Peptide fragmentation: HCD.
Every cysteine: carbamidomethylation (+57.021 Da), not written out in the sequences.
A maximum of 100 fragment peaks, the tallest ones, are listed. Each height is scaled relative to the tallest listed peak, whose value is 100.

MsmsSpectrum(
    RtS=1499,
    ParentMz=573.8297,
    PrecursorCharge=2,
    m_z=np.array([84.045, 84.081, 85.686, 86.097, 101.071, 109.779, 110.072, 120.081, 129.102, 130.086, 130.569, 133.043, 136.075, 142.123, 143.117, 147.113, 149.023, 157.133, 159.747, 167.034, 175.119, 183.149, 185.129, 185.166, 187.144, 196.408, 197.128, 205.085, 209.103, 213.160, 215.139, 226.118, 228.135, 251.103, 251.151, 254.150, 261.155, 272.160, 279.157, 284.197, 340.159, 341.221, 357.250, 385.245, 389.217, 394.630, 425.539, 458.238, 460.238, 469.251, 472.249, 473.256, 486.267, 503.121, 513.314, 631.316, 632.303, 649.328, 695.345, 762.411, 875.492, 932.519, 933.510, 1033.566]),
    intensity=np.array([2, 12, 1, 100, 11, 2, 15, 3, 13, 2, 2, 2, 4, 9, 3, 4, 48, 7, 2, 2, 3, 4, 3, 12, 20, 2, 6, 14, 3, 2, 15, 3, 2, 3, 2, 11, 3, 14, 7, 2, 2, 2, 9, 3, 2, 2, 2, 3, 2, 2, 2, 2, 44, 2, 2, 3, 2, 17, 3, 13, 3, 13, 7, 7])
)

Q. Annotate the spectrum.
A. imm. Q-NH3 at 84.05, imm. K-NH3 at 84.08, imm. L/I at 86.10, imm. Q at 101.07, y1-H2O at 129.10, y1-NH3 at 130.09, imm. Y at 136.08, y1 at 147.11, a2 at 187.14, b2-H2O at 197.13, b2 at 215.14, internal-PQ at 226.12, b3-H2O at 254.15, y2 at 261.16, b3 at 272.16, internal-GII at 284.20, internal-PQN at 340.16, a4 at 357.25, b4 at 385.25, y3 at 389.22, y4 at 486.27, y5-NH3 at 632.30, y5 at 649.33, y6 at 762.41, y7 at 875.49, y8 at 932.52, y9 at 1033.57

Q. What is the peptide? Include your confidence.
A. ITGIIYPQNK
Probability correct: 99%

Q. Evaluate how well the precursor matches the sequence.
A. +0.3 ppm, based on a calculated m/z of 573.8295.

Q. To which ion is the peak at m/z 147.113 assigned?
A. The signal at m/z 147.113 is annotated y1: the last residue (K), charge 1+.

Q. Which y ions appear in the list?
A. y1, y2, y3, y4, y5, y6, y7, y8 and y9.